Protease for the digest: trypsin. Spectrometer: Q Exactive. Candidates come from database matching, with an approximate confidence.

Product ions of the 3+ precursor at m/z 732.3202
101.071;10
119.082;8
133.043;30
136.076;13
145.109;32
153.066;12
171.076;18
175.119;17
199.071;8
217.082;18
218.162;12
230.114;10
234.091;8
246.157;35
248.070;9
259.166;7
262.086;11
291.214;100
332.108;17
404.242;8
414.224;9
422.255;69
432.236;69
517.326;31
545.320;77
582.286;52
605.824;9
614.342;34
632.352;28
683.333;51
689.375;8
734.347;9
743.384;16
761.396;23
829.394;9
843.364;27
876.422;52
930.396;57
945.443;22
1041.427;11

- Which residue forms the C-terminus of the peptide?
  Lysine, i.e. K.

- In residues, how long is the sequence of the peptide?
  Residue count: 15.

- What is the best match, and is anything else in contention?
  [+144.1021]-TWISEDC[+57.0215]TQSC[+57.0215]TC[+57.0215]MK[+144.1021] (confident)

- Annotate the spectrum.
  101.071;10 immonium Q
119.082;8 ?
133.043;30 immonium C(cam)
136.076;13 ?
145.109;32 cleaved tag
153.066;12 ?
171.076;18 ?
175.119;17 ?
199.071;8 SE-H2O internal
217.082;18 SE internal
218.162;12 a1+
230.114;10 TQ internal
234.091;8 C[+57.0215]T-CO internal
246.157;35 b1+
248.070;9 SC[+57.0215] internal
259.166;7 ?
262.086;11 C[+57.0215]T internal
291.214;100 y1+
332.108;17 SED internal
404.242;8 a2+
414.224;9 b2-H2O+
422.255;69 y2+
432.236;69 b2+
517.326;31 a3+
545.320;77 b3+
582.286;52 y3+
605.824;9 ?
614.342;34 b4-H2O+
632.352;28 b4+
683.333;51 y4+
689.375;8 ?
734.347;9 ?
743.384;16 b5-H2O+
761.396;23 b5+
829.394;9 ?
843.364;27 y5+
876.422;52 b6+
930.396;57 y6+
945.443;22 ?
1041.427;11 y7-NH3+

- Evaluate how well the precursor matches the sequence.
  The calculated m/z is 732.3208, so the error is -0.9 ppm.

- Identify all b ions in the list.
  b1, b2, b3, b4, b5 and b6.

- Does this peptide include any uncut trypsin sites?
  Zero missed sites.

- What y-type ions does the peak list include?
  y1, y2, y3, y4, y5 and y6.